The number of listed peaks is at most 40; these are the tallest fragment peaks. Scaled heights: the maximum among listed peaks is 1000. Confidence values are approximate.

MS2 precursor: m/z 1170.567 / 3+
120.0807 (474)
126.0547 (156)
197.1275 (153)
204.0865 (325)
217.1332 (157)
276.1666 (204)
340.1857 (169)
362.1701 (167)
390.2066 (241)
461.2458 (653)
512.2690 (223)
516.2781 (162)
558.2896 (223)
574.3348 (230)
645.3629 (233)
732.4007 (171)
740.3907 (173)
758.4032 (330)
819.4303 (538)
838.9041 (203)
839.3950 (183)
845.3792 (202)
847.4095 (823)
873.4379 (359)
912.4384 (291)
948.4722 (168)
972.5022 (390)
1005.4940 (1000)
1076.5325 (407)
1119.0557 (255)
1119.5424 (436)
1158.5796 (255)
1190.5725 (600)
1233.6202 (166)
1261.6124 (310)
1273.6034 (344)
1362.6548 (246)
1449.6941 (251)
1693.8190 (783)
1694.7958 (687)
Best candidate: VFDPVSLDVWDPLEGFPFSTANAGESSAIANTR, probability 99%
Precursor neutral mass: 3508.679 Da; Specificity: one end was not made by the enzyme
Ions assigned:
120.0807 imm. F
197.1275 internal PV
276.1666 y2
340.1857 internal PLE
362.1701 b3
390.2066 y3
461.2458 y4
512.2690 internal PVSLD
558.2896 b5
574.3348 y5
645.3629 y6
732.4007 y7
740.3907 b7-H2O
758.4032 b7
819.4303 y8
838.9041 y17-NH3++
847.4095 y17++
873.4379 b8
912.4384 y18-NH3++
948.4722 y9
972.5022 b9
1005.4940 y10
1076.5325 y11
1119.0557 y22++
1158.5796 b10
1190.5725 y12
1261.6124 y13
1273.6034 b11
1362.6548 y14
1449.6941 y15
1693.8190 y17

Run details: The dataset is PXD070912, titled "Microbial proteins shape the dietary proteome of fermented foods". Conditions of this sample: material: tempeh; extract: SDS lysate, S-Trap tryptic peptides. Proteolysis was carried out with trypsin. Spectra from Orbitrap Exploris 480, fragmentation method HCD.